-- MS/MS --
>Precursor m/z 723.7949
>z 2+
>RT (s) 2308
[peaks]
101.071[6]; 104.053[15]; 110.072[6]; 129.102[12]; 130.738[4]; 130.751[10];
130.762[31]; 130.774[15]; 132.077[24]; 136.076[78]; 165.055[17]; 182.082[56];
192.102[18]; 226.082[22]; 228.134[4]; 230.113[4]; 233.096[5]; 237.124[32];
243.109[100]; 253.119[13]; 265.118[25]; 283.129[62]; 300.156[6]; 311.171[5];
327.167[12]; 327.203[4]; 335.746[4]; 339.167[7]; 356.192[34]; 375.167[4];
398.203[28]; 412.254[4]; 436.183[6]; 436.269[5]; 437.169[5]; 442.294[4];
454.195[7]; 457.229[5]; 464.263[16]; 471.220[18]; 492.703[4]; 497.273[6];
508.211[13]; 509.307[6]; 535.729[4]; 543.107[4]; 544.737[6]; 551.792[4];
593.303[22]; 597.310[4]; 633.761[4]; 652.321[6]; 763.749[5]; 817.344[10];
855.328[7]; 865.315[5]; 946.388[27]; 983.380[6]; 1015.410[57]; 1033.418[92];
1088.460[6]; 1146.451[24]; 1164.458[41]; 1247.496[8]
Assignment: YTQATHDESMTY
Posterior probability: 99%
Modified residues: none
Molecular formula: C61H87N15O24S
Monoisotopic mass: 1445.5769 Da
Mass error: -1.1 ppm
Matched intensity: 52%
Protein's organism: Homo sapiens
Neutral mass: 1445.575 Da
Peak identities:
b9 1033.42
immonium Y 136.08
y2 283.13
b9-H2O 1015.41
y1 182.08
b10 1164.46
a2 237.12
b8 946.39
b2 265.12
b10-H2O 1146.45
immonium M 104.05
b9-H2O++ 508.21
b7 817.34
b11-H2O 1247.50
immonium Q 101.07
y8 983.38
immonium H 110.07
internal MT 233.10
b3-H2O 375.17
y11-NH3++ 633.76
internal TQ 230.11

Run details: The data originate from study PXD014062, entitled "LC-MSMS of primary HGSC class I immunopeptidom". The analysed material came from Homo sapiens. The sample: material: ovarian tumor tissue; clinical group: high-grade serous ovarian carcinoma; extract: MHC class I immunoprecipitated peptides (W6/32). The peptides were not produced by a protease digestion step. The mass spectrometer used for acquisition was Q Exactive HF.